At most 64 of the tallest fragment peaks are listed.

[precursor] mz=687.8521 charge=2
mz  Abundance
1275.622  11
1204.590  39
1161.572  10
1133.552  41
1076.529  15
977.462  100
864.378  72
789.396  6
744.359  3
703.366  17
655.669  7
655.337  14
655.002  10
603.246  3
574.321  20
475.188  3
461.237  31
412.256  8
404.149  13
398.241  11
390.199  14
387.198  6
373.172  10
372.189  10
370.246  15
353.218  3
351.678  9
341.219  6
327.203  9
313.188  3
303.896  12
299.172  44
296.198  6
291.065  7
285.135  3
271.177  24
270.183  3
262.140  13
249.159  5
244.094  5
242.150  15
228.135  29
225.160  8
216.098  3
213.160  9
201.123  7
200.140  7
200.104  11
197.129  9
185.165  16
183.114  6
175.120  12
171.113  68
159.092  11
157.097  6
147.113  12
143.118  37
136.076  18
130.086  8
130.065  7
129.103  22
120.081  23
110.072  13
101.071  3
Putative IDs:
* VAAGVLC(cam)ELAQ(deam)DK | 99%
Mods: carbamidomethylation on C7 and deamidation on Q11
Elemental formula: C58H99N15O21S
Calculated monoisotopic mass: 1373.6861 Da
Mass error: +2.6 ppm
Backbone bonds with an ion: 8 of 12
Precursor neutral mass: 1373.690 Da
Peak annotations:
  147.11 y1 +K
  262.14 y2 +D
  864.38 y7
  977.46 y8 +L
  1076.53 y9 +V
  1133.55 y10 +G
  1204.59 y11 +A
  1275.62 y12 +A
  171.11 b2 +VA
  242.15 b3 +A
  299.17 b4 +G
  398.24 b5 +V
  129.10 y1-H2O
  130.09 y1-NH3
  373.17 y3-H2O
  143.12 a2
  271.18 a4
  370.25 a5
  157.10 internal GV
  185.17 internal VL-CO
  200.10 internal AAG
  213.16 internal VL
  228.14 internal AGV
  270.18 internal GVL
  341.22 internal AGVL

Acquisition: The sample was taken from Homo sapiens. Experimental condition: material: stimulated saliva; extract: LysC and trypsin digest; method: nano-LC C18 reversed phase, Q Exactive HF, top12 DDA HCD. The peptides result from digestion with trypsin. Note that fragmentation was by HCD.